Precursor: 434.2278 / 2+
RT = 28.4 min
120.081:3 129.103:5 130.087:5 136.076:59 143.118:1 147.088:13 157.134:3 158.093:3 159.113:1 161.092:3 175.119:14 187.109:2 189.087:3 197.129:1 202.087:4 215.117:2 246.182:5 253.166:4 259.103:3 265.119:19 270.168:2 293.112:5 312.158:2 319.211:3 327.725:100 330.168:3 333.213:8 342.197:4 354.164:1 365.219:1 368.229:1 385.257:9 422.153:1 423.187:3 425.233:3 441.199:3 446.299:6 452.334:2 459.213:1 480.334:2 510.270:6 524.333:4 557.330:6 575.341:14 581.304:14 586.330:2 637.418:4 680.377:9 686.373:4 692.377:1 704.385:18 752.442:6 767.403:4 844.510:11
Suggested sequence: YEELSVK (confidence 99%)
Mods: none
Molecular formula: C39H62N8O14
Calculated monoisotopic mass: 866.4385 Da
Error: +2.9 ppm
Matched intensity: 39%
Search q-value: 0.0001
Source protein: Phosphoglycolate phosphatase (cbbZ, Q57DC1)
Position in protein: 120-126
Species: Brucella abortus
Order not fixed by the main ion series: V6-K7
Assignments: y1-H2O = 129.103; y1-NH3 = 130.087; imm(Y) = 136.076; y2 = 246.182; a2 = 265.119; b2 = 293.112; internal ELS-H2O = 312.158; internal ELS = 330.168; y3 = 333.213; b3 = 422.153; y4 = 446.299; internal EELS = 459.213; y5-H2O = 557.330; y5 = 575.341; y6-H2O = 686.373; y6 = 704.385
Probable co-eluting peptide: TSVASFTR (2+), giving y1 = 175.119; b2 = 189.087; y4 = 510.270; y5 = 581.304; y6 = 680.377; y7 = 767.403

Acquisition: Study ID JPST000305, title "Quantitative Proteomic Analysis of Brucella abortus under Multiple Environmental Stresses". Sample origin: Brucella abortus. Sample details: strain: 104-M; material: cells. Cleavage enzyme: trypsin. Instrument | Q Exactive.